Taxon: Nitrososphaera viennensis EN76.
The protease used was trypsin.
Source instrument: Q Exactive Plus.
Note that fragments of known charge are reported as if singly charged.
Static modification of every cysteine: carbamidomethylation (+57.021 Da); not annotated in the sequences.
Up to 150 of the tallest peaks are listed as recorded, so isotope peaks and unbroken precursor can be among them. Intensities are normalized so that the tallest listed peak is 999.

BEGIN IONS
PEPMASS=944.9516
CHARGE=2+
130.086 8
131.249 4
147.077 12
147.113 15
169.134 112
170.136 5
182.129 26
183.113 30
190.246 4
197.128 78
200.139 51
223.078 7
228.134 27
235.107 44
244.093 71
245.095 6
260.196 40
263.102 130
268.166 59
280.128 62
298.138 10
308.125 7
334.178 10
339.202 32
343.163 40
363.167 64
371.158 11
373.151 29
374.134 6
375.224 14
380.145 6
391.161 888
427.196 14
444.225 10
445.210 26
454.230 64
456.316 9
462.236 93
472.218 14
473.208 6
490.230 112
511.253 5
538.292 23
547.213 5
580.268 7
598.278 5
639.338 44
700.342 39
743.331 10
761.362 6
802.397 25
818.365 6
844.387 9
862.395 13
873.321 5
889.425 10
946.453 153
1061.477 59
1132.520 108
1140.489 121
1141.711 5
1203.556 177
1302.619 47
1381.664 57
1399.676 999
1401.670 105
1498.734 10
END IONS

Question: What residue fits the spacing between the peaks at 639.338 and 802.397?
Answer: The observed gap, 163.059, agrees with the residue mass of tyrosine (Y), 163.063.

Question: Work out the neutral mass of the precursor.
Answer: 1887.889 Da, found by subtracting 1.00728 from the m/z and multiplying the difference by 2.

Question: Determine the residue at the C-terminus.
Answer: K, that is, lysine.

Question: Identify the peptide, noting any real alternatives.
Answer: FDQVPVAADGSYTYDLK
Confidence: firm

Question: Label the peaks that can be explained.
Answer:
mz,ion
130.086,y1-NH3
147.113,y1
169.134,VP-CO internal
170.136,VP-CO internal+i
197.128,VP internal
200.139,QV-CO internal
228.134,QV internal
235.107,a2
244.093,DQ internal
245.095,DQ internal+i
260.196,y2
263.102,b2
268.166,PVA internal
308.125,GSY internal
339.202,PVAA internal
343.163,DQV internal
363.167,a3
373.151,b3-H2O
374.134,b3-NH3
375.224,y3
380.145,TYD internal
391.161,b3
454.230,PVAAD internal
462.236,a4
472.218,b4-H2O
473.208,b4-NH3
490.230,b4
511.253,PVAADG internal
538.292,y4
639.338,y5
700.342,y13^2
802.397,y6
889.425,y7
1061.477,y9
1132.520,y10
1203.556,y11
1302.619,y12
1381.664,y13-H2O
1399.676,y13
1498.734,y14

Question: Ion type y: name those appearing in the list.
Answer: y1, y2, y3, y4, y5, y6, y7, y9, y10, y11, y12, y13 and y14.

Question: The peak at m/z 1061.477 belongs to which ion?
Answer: m/z 1061.477: y9, the last 9 residues (DGSYTYDLK), charge 1+.

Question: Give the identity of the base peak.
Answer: m/z 1399.676 is y13: the last 13 residues (PVAADGSYTYDLK), charge 1+.

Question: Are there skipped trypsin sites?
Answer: No missed sites.